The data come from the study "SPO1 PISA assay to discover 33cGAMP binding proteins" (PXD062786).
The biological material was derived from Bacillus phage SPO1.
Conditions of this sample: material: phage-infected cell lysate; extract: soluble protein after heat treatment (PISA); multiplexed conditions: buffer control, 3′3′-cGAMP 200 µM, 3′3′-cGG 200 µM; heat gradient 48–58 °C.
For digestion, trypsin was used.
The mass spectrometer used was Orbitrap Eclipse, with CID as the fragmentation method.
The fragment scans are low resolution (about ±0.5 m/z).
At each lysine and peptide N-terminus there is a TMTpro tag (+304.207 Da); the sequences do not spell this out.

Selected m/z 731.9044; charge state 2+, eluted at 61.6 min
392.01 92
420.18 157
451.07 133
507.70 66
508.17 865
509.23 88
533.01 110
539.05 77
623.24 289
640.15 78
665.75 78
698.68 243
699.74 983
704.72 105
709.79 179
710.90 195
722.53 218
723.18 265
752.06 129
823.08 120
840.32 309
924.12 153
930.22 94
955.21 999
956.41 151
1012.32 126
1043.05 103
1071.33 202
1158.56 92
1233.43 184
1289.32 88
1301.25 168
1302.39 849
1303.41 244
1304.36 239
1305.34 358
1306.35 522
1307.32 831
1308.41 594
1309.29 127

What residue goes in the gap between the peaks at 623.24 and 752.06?
The gap equals 128.82 and corresponds to glutamate (E), which has a residue mass of 129.04.

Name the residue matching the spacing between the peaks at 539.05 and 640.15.
The step is 101.10; threonine (T) has residue mass 101.05 and matches it.

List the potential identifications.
{"SFTAEDGK": "secure, 99%"}

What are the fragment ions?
[(392.01, "b1+"), (451.07, "y1+"), (508.17, "y2+"), (509.23, "y2+ M+1"), (539.05, "b2+"), (623.24, "y3+"), (640.15, "b3+"), (722.53, "p-H2O++"), (752.06, "y4+"), (823.08, "y5+"), (840.32, "b5+"), (924.12, "y6+"), (955.21, "b6+"), (956.41, "b6+ M+1"), (1012.32, "b7+"), (1071.33, "y7+")]

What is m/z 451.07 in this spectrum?
The m/z 451.07 peak is y1+, meaning the last residue (K), charge 1+.

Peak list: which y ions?
y1, y2, y3, y4, y5, y6 and y7.

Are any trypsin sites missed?
There are none.